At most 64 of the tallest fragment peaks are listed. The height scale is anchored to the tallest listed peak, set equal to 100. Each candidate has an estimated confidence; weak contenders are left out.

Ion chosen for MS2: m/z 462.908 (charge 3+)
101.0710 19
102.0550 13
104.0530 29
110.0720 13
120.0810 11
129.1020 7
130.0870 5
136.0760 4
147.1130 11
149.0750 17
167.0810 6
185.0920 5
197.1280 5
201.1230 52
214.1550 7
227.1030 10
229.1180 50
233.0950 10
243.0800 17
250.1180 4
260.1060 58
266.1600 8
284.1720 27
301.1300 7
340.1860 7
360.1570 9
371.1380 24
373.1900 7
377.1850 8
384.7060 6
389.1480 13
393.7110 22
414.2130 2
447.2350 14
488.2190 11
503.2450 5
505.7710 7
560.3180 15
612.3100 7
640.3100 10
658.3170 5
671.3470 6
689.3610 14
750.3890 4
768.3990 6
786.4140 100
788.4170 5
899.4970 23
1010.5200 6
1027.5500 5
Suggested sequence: VEMQLPELYHK (firm, 99%)
Mods: none
Chemical formula: C63H99N15O18S
Calculated monoisotopic mass: 1385.7013 Da
Share of listed intensity explained: 83%
Bond coverage: 9 of 10
Labelled peaks:
mz,ion
101.0710,immonium Q
102.0550,immonium E
104.0530,immonium M
110.0720,immonium H
129.1020,y1-H2O
130.0870,y1-NH3
136.0760,immonium Y
147.1130,y1
201.1230,a2
227.1030,PE internal
229.1180,b2
260.1060,MQ internal
266.1600,y2-H2O
284.1720,y2
301.1300,YH internal
340.1860,LPE internal
360.1570,b3
371.1380,EMQ-H2O internal
373.1900,MQL internal
384.7060,y6-H2O++
389.1480,EMQ internal
393.7110,y6++
414.2130,LYH internal
447.2350,y3
488.2190,b4
505.7710,y8-NH3++
560.3180,y4
640.3100,PELYH internal
671.3470,y5-H2O
689.3610,y5
768.3990,y6-H2O
786.4140,y6
899.4970,y7
1027.5500,y8

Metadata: Sample origin: Mus musculus. Sample conditions: material: brain. Protease used: trypsin. The instrument in this experiment was Q Exactive.